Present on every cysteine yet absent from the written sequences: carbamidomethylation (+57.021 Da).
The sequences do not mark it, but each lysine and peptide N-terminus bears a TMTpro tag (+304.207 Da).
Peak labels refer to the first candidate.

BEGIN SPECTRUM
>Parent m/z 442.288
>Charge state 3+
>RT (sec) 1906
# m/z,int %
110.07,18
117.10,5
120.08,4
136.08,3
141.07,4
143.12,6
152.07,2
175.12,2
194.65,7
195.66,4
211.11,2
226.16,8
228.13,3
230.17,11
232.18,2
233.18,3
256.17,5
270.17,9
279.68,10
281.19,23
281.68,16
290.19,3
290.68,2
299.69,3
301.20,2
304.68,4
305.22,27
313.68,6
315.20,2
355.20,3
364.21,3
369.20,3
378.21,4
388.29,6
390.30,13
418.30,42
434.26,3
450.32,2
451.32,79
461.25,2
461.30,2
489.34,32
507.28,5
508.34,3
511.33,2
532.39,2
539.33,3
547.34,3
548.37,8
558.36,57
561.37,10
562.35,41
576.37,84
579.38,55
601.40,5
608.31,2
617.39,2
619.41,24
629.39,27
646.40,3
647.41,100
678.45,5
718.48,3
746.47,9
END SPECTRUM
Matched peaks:
226.16 → y1 2+
228.13 → int. VQ
281.68 → y2-NH3 2+
290.19 → y2 2+
305.22 → cleaved tag
390.30 → a1
418.30 → b1
451.32 → y1
489.34 → b2
548.37 → a3
558.36 → b3-H2O
561.37 → y2-H2O
562.35 → y2-NH3
576.37 → b3
579.38 → y2
619.41 → a4
629.39 → b4-H2O
647.41 → b4
678.45 → y3
718.48 → a5
746.47 → b5
Putative peptide: IASAVQK - probable; or LASAVQK - unlikely
Mods: only the fixed ones
Calculated mass: 1323.8371 Da
Matched intensity: 77%
Observed mass: 1323.842 Da
Order taken from the database: none

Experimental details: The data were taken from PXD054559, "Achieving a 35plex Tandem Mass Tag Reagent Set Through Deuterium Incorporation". The sample analysed here came from Homo sapiens. Sample details: material: cells. Digestion: trypsin. How were the ions fragmented? By HCD.